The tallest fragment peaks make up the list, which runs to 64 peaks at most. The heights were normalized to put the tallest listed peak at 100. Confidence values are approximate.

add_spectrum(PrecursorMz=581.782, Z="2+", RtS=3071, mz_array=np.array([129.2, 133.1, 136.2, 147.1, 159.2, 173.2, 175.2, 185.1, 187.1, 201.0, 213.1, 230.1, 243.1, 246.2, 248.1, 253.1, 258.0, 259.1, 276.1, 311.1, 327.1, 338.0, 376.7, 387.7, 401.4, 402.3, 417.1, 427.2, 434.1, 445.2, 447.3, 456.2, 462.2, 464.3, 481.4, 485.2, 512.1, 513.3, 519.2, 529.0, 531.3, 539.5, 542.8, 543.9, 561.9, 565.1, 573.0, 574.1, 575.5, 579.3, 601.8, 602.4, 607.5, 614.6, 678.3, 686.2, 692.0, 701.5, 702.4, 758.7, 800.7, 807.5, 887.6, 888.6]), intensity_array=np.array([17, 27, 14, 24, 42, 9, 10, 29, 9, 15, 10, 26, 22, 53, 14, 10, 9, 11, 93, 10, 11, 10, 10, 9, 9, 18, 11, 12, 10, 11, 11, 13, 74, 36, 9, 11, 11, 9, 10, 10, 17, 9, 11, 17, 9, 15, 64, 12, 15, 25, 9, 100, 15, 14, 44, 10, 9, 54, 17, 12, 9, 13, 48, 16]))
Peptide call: C[Carbamidomethyl]DWVAEGVVK (0.99)
PTMs: carbamidomethylation on C1 | Monoisotopic mass: 1161.5488 Da | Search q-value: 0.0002 | Source protein: Succinate--CoA ligase [ADP-forming] subunit beta (mtkA, A0A1S1P402) | Protein positions: 325-334 | Protein's organism: Methylorubrum extorquens | Residues the ladder does not order: C1-D2, G7-V8
Annotated peaks: [(602.4, "y(6)"), (276.1, "b(2)"), (462.2, "b(3)"), (573.0, "prec-18^2"), (701.5, "y(7)"), (246.2, "y(2)"), (887.6, "y(8)"), (159.2, "Imm-W"), (133.1, "a(1)"), (147.1, "y(1)"), (402.3, "y(4)"), (531.3, "y(5)"), (702.4, "y(7) isotope"), (888.6, "y(8) isotope"), (248.1, "a(2)"), (434.1, "a(3)"), (258.0, "b(2)-18")]

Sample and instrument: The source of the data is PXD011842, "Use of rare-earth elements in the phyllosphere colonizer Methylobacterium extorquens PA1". Species: Methylorubrum extorquens PA1. The sample: strain: PA1; material: bacterial cells. Proteolysis: trypsin. MS/MS on Orbitrap Fusion, fragmentation by HCD. Fragment masses are of low resolution, good to about 0.5 m/z.